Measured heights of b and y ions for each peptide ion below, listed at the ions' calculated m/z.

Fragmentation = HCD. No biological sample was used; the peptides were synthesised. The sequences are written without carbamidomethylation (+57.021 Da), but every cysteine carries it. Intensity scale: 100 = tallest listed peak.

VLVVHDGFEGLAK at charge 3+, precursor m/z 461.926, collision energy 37
<pre>
147.113 | 48 y1
213.160 | 54 b2
218.150 | 53 y2
312.228 | 2 b3
331.234 | 8 y3
388.255 | 31 y4
487.241 | 100 y9^2+
517.298 | 13 y5
536.775 | 12 y10^2+
586.309 | 3 y11^2+
642.851 | 2 y12^2+
664.366 | 6 y6
721.388 | 40 y7
836.415 | 59 y8
973.474 | 27 y9
1072.542 | 6 y10
</pre>

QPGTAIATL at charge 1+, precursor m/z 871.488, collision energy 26
<pre>
233.150 | 14 y2
304.187 | 7 y3
384.188 | 11 b4
417.271 | 14 y4
455.225 | 39 b5
568.309 | 100 b6
639.346 | 82 b7
646.377 | 18 y7
743.430 | 32 y8
</pre>

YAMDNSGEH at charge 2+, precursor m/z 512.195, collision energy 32
<pre>
156.077 | 54 y1
235.108 | 62 b2
285.119 | 5 y2
342.141 | 17 y3
395.145 | 5 y7^2+
429.173 | 28 y4
543.216 | 34 y5
658.243 | 64 y6
789.283 | 100 y7
860.320 | 53 y8
</pre>

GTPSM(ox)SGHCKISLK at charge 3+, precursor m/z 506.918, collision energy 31
<pre>
147.113 | 12 y1
159.076 | 24 b2
260.197 | 3 y2
347.229 | 8 y3
374.723 | 3 y6^2+
460.313 | 3 y4
515.279 | 5 y9^2+
588.408 | 3 y5
588.797 | 12 y10^2+
632.313 | 35 y11^2+
680.839 | 100 y12^2+
748.439 | 6 y6
885.497 | 3 y7
1029.551 | 3 y9
</pre>

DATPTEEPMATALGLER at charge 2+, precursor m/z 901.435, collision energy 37
<pre>
175.119 | 10 y1
187.071 | 11 b2
288.119 | 5 b3
304.162 | 2 y2
417.246 | 1 y3
474.267 | 8 y4
529.787 | 3 y10^2+
587.351 | 5 y5
658.388 | 7 y6
757.880 | 1 y14^2+
759.436 | 11 y7
830.473 | 12 y8
961.514 | 8 y9
1058.566 | 100 y10
1187.609 | 19 y11
1316.651 | 13 y12
1417.699 | 11 y13
1514.752 | 14 y14
</pre>